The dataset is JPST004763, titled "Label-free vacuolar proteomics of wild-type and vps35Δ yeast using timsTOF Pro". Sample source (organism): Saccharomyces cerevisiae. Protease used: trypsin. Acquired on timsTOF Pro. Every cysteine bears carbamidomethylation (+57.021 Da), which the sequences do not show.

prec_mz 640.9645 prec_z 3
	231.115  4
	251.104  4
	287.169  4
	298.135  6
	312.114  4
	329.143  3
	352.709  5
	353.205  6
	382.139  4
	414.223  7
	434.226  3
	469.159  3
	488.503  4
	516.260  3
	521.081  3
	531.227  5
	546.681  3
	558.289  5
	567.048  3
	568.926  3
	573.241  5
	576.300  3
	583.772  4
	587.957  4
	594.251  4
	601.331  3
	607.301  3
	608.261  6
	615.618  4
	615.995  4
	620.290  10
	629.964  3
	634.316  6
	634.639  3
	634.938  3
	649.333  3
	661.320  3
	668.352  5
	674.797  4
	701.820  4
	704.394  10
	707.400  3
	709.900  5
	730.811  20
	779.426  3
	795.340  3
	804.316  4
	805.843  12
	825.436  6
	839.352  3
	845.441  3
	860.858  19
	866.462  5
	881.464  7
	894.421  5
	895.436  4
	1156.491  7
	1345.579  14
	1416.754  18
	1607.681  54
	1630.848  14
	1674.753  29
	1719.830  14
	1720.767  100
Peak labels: [(434.226, "y4"), (573.241, "y10^2+"), (1345.579, "y12"), (730.811, "y13^2+"), (1607.681, "y14"), (1720.767, "y15"), (576.300, "b5"), (287.169, "y3-H2O"), (795.340, "y14-H2O^2+"), (558.289, "b5-H2O"), (845.441, "b8-H2O"), (382.139, "int(DHE)")]
Shortlist:
1) SILFDSLSDHENEEASK (prob. 0.90)
Calculated monoisotopic mass: 1919.8749 Da | Cleavages seen: 6 of 16 | Protein's organism: Saccharomyces cerevisiae | Neutral mass: 1919.872 Da